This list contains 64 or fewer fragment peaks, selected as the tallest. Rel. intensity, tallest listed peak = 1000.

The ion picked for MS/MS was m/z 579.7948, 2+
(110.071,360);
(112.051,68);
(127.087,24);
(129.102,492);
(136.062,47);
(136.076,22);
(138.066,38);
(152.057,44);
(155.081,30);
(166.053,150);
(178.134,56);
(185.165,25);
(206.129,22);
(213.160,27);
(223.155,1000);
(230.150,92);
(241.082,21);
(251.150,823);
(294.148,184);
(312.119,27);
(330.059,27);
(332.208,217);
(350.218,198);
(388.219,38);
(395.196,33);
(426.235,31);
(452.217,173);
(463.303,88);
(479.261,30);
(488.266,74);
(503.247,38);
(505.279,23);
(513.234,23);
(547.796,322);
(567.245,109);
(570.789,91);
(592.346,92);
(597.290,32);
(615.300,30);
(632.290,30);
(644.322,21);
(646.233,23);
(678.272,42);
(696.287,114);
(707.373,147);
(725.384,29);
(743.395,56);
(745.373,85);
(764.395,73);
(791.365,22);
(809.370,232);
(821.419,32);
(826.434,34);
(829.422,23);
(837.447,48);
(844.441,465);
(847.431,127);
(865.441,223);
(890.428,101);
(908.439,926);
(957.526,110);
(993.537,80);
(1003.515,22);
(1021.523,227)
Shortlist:
  HIVLEDGTKM[+15.9949] (99%)
Mods: oxidation on M10
Molecular formula: C49H83N13O17S
Theoretical neutral mass: 1157.5751 Da
Error: -0.0 ppm
Protein: Carbamoyl-phosphate synthase [ammonia], mitochondrial (CPS1, P31327)
Taxon: Homo sapiens
Observed mass: 1157.575 Da
Order not shown by the fragments: none
Peak assignments: 223.16 (a2), 908.44 (y8), 251.15 (b2), 844.44 (y8-CH4SO), 110.07 (imm(H)), 547.80 (p-CH4SO++), 809.37 (y7), 1021.52 (y9), 865.44 (b8), 332.21 (b3-H2O), 350.22 (b3), 294.15 (y2), 452.22 (y4), 166.05 (y1), 707.37 (b6), 847.43 (b8-H2O), 696.29 (y6), 957.53 (y9-CH4SO), 567.25 (y5), 890.43 (y8-H2O), 592.35 (b5), 230.15 (y2-CH4SO), 570.79 (p-H2O++), 463.30 (b4), 745.37 (y7-CH4SO), 993.54 (b9), 488.27 (b9-H2O++), 764.40 (b7), 837.45 (a8), 678.27 (y6-H2O), 388.22 (y4-CH4SO), 503.25 (y5-CH4SO), 395.20 (y3), 632.29 (y6-CH4SO), 213.16 (int IV), 185.17 (int IV-CO), 791.37 (y7-H2O), 1003.52 (y9-H2O)

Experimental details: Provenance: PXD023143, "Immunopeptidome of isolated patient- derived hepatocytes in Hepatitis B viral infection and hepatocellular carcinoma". Origin (species): Homo sapiens. Conditions of this sample: extract: HLA-I bound peptides (immunoprecipitation). These are peptides measured without any protease digest. Note that the data were acquired on Orbitrap Fusion Lumos with HCD fragmentation.